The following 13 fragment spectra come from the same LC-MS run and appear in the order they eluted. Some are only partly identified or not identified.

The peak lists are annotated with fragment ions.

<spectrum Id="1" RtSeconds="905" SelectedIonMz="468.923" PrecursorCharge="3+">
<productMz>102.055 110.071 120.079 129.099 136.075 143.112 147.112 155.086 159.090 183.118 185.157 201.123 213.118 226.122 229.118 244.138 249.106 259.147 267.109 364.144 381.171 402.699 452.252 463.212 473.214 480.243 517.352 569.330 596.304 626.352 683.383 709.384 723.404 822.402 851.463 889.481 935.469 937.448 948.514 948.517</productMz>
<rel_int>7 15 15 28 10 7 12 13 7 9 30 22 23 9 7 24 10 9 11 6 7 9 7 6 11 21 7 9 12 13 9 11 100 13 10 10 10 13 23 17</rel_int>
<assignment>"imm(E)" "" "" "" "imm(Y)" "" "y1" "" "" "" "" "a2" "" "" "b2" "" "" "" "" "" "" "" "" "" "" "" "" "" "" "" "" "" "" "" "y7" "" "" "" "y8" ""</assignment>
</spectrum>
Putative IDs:
1) VENLPGYDQLKK at M+1 | leaning

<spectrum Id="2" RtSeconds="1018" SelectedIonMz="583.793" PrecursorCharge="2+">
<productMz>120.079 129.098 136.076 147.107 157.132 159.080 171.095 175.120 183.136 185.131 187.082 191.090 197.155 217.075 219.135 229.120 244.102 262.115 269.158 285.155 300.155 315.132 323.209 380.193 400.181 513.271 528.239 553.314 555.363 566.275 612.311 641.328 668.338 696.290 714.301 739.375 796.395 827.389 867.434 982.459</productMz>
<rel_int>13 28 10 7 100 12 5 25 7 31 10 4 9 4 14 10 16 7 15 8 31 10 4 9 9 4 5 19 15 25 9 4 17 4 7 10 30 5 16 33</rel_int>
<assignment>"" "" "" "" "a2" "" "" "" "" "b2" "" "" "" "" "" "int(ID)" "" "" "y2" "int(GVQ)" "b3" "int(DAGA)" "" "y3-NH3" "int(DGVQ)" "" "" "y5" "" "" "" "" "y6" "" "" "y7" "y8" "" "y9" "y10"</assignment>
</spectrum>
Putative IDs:
1) AIDAGADGVQIH | confident
Explained intensity: 58%
Specificity: one end was not made by the enzyme
Stretches of unproven order: A1-I2, G8-Q10, I11-H12

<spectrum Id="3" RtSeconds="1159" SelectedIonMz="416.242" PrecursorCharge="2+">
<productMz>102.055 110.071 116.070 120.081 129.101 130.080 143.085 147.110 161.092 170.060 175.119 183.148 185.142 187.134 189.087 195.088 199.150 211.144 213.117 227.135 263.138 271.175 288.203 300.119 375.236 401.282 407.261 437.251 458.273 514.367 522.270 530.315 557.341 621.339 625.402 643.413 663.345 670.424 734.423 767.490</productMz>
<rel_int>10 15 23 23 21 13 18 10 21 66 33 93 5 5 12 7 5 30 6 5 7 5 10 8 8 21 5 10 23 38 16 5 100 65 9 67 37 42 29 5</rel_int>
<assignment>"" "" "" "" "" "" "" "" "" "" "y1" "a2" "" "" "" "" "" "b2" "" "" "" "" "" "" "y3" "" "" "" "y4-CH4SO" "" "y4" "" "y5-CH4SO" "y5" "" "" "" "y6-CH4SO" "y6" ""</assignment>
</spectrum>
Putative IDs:
1) PIVM[Oxidation]VTR | confident
Explained intensity: 47%
Specificity: one end was not made by the enzyme
Stretches of unproven order: V5-T6

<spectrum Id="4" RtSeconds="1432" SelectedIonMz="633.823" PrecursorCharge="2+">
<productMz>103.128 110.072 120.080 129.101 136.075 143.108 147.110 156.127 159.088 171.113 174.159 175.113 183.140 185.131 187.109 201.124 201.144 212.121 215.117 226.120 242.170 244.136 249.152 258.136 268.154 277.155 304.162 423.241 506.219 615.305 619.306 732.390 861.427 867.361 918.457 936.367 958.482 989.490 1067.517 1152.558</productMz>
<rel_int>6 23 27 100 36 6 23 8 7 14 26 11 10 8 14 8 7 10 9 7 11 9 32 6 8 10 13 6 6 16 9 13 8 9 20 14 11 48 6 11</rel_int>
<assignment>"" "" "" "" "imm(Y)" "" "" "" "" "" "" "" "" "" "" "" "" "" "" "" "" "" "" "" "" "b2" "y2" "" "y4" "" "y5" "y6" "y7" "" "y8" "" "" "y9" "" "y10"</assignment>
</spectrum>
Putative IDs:
1) IYAGEIISDER at M+1 | confident
Explained intensity: 28%
Stretches of unproven order: S8-D9, E10-R11

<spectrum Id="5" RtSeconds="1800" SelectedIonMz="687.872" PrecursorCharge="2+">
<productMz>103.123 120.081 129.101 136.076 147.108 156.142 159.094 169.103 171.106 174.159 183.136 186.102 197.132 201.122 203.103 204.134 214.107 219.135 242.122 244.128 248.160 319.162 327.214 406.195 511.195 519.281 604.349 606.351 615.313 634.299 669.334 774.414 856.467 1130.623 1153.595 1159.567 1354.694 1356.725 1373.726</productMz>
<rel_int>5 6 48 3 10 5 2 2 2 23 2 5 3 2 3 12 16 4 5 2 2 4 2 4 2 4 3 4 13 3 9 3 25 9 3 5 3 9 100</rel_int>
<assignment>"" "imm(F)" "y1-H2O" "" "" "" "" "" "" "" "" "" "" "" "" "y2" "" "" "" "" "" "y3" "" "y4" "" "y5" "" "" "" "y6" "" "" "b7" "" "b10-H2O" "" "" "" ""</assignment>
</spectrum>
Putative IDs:
1) RPQFVIDISDGK | fairly confident
Explained intensity: 30%
Stretches of unproven order: R1-I6, G11-K12

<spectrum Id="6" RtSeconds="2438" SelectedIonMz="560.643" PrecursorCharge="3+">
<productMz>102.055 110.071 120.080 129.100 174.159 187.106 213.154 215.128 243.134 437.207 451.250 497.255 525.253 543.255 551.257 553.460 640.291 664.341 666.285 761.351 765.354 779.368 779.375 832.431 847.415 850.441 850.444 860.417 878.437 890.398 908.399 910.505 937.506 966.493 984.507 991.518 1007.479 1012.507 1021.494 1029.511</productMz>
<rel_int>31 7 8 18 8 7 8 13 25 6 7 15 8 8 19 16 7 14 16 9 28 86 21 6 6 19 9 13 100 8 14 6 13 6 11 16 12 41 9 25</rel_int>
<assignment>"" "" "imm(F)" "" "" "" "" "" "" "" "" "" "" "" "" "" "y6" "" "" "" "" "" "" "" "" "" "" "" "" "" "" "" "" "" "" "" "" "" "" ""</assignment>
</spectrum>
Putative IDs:
1) KPFQVNVLIGGYDTK at M+1 | tentative
2) KPFQVN[Deamidated]VLIGGYDTK | doubtful

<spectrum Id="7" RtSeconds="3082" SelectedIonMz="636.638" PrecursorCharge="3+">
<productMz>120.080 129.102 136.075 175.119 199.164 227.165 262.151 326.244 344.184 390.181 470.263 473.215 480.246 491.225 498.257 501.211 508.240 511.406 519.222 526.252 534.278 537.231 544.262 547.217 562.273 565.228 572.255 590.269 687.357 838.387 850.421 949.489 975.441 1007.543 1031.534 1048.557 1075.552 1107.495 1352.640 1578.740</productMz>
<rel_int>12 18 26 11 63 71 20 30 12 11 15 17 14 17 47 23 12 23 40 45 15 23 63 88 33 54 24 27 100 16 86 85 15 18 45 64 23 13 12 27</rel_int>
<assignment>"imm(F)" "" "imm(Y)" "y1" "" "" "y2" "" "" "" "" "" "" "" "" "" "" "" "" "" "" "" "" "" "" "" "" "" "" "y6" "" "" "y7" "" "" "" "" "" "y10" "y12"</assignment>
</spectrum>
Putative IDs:
1) QSIPEYLTHFQWDSR at M+1 | tentative
2) Q[Deamidated]SIPEYLTHFQWDSR | doubtful

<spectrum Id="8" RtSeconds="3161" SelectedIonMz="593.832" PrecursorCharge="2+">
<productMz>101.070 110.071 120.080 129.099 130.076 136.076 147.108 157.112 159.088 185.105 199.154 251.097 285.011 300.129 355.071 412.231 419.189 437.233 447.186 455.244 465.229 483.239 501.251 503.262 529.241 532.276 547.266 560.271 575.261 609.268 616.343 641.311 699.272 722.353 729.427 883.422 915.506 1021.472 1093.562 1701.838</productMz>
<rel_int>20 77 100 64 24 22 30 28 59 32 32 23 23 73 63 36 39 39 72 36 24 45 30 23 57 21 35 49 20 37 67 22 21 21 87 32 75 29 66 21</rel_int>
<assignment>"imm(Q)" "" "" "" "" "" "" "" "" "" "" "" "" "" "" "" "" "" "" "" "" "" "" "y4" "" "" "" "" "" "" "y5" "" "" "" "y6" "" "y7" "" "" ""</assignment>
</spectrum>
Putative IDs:
1) SALWLLQEAR | fairly confident
Explained intensity: 16%
Specificity: one end was not made by the enzyme
Stretches of unproven order: S1-L3, Q7-R10

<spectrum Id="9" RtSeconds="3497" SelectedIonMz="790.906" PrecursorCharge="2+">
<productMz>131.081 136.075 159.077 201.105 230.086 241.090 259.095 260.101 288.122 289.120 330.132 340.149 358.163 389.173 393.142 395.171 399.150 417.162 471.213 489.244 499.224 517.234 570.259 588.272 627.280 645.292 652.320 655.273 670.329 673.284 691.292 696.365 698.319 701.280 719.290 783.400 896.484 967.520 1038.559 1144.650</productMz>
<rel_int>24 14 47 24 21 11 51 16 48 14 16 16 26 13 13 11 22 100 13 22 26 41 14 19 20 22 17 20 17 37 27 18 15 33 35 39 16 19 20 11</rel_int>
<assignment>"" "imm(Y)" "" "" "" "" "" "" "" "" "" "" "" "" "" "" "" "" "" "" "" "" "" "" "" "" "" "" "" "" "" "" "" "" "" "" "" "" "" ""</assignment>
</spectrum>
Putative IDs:
1) KHGYNTIVMGASFR | doubtful

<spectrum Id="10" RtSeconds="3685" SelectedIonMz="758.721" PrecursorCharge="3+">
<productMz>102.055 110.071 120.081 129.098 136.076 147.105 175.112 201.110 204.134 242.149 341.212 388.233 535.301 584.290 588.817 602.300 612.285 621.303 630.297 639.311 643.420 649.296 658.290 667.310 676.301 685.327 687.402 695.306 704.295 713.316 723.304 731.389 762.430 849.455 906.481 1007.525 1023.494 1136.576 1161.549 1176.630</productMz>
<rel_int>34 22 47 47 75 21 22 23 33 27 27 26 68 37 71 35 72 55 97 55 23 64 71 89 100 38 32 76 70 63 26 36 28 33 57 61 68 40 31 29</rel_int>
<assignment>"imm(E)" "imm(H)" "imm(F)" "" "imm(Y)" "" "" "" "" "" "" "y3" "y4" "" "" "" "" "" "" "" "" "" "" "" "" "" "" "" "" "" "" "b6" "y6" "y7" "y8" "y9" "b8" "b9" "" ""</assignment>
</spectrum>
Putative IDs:
1) YGFIHLYELETGSNLFVNR at M+2 | confident
Explained intensity: 31%
Stretches of unproven order: Y1-L6, Y7-E8, N14-L15, V17-R19

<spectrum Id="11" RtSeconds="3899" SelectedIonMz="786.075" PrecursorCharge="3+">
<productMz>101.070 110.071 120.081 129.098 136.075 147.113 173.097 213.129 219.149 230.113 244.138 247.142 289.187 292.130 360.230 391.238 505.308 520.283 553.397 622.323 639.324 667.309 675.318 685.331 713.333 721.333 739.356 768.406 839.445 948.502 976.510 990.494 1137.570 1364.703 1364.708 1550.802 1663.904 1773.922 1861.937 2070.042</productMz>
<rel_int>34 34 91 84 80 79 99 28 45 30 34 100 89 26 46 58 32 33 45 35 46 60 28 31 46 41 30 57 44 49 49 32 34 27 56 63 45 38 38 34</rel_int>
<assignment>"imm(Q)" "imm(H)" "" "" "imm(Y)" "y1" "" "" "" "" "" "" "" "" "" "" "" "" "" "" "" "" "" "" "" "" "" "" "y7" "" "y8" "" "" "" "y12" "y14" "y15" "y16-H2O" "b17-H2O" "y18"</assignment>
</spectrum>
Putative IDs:
1) TALDYQLSVSSTLHSLYETVK at M+1 | fairly confident
Explained intensity: 30%
Stretches of unproven order: T1-L3, D4-Q6, S8-V9, S10-L13, S15-V20

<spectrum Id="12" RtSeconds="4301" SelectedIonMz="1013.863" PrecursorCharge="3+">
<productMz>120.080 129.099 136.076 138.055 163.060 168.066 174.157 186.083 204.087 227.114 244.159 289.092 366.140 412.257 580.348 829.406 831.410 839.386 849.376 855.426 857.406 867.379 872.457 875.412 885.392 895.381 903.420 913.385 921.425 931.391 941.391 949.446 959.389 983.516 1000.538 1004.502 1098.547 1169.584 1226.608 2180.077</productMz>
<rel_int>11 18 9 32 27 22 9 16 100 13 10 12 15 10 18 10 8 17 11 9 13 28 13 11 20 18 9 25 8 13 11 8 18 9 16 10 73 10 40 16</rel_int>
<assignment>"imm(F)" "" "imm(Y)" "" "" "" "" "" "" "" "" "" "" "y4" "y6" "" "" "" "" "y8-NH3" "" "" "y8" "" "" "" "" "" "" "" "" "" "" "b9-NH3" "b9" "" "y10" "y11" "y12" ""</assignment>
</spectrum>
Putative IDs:
1) LGDVLFLNQPELSVSSLGAPEYEPAPAPK at M+1 | fairly confident
Explained intensity: 29%
Stretches of unproven order: L1-Q9, P10-L17, P20-E21, Y22-E23, P24-A25, P26-K29

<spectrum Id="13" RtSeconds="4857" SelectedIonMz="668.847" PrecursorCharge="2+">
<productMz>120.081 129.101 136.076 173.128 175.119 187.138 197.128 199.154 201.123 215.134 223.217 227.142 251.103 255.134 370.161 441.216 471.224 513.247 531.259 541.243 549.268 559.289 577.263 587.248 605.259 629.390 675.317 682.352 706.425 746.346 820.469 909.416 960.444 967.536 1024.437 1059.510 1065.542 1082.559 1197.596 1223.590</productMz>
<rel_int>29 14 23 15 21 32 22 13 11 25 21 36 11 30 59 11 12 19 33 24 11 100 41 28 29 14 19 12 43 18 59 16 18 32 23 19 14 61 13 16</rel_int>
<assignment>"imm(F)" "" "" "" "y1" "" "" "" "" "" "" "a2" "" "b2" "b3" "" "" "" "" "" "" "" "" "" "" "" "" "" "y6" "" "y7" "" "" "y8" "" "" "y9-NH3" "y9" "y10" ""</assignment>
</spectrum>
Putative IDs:
1) [Delta:H(2)C(2)]-IDDFNFGTLLR | leaning

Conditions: The protein sample was treated with trypsin for digestion.